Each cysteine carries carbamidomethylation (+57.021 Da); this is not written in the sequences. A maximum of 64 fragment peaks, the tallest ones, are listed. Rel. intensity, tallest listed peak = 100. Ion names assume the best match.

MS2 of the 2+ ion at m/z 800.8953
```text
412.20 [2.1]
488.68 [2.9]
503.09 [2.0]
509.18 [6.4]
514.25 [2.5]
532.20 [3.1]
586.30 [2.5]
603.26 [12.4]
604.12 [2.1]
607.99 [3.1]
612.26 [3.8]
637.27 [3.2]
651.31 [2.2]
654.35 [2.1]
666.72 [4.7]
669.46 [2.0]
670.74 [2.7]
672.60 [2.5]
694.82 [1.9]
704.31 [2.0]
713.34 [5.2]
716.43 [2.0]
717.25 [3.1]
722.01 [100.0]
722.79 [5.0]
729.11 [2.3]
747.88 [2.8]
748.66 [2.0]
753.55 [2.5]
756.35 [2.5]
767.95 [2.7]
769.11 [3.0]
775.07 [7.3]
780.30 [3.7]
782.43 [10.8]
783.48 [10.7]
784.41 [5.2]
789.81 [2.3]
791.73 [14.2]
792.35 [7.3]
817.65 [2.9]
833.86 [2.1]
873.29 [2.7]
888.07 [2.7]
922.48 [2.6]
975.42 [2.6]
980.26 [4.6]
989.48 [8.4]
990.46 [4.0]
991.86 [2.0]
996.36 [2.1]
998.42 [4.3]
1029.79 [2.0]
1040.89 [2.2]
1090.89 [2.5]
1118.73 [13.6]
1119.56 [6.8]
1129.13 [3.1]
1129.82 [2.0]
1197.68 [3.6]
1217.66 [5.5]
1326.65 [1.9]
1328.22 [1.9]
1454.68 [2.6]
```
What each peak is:
  514.25 y4-H2O
  532.20 y4
  586.30 y5-NH3
  603.26 y5
  604.12 y5 13C
  612.26 b6
  651.31 b7-H2O
  669.46 b7
  716.43 y6
  722.01 y13++
  756.35 a8
  791.73 precursor-H2O++
  989.48 y9
  990.46 y9 13C
  998.42 b10
  1118.73 y10
  1119.56 y10 13C
  1197.68 b12
  1217.66 y11
  1326.65 b13
  1454.68 b14
Top hit: GTPQVEGDTLAQEQK, probability 99%
Modifications: none | Elemental formula: C66H109N19O27 | Precursor mass error: +1.3 ppm | Matched intensity: 57% | Cleavages seen: 11 of 14 | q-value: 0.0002 | Protein match: Uncharacterized protein (KP509_07G019100, A0A8T2UCG8) | Residues: 1761-1775 | Neutral mass: 1599.776 Da

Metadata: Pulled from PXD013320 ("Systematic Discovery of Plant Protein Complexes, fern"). The sample was sourced from Ceratopteris richardii. The sample: run type: fraction series; material: frond extract; extract: native extract, size exclusion chromatography. Proteins were digested with trypsin. Analysis was carried out on Orbitrap Fusion. Fragment m/z values are accurate only to about 0.5.